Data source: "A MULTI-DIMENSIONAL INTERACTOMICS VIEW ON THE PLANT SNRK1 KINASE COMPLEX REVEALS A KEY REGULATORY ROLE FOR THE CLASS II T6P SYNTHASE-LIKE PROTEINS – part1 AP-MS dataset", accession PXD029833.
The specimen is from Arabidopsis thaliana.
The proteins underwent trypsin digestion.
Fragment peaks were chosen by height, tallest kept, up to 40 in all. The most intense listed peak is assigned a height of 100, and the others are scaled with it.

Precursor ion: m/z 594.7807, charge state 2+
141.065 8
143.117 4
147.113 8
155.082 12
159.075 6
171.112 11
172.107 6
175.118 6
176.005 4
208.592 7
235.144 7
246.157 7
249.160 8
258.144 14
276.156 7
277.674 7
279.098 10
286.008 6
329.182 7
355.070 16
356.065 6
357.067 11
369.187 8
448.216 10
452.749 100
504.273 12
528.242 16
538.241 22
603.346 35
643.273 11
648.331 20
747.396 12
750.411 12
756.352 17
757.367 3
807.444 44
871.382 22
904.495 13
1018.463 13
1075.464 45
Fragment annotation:
- y1, 147.113
- y2, 276.156
- y4, 528.242
- y5, 643.273
- y6, 756.352
- y7, 871.382
- y8, 1018.463
- y9, 1075.464
- y9^2+, 538.241
- b2, 171.112
- y2-18, 258.144
- a2, 143.117
Assignment: IGFDLDHDEK - confident, 99%
Mods: none
Calculated mass: 1187.5459 Da
Precursor error: +0.8 ppm
Intensity explained: 32%
Cleavages seen: 8 of 9
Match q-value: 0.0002
Precursor neutral mass: 1187.547 Da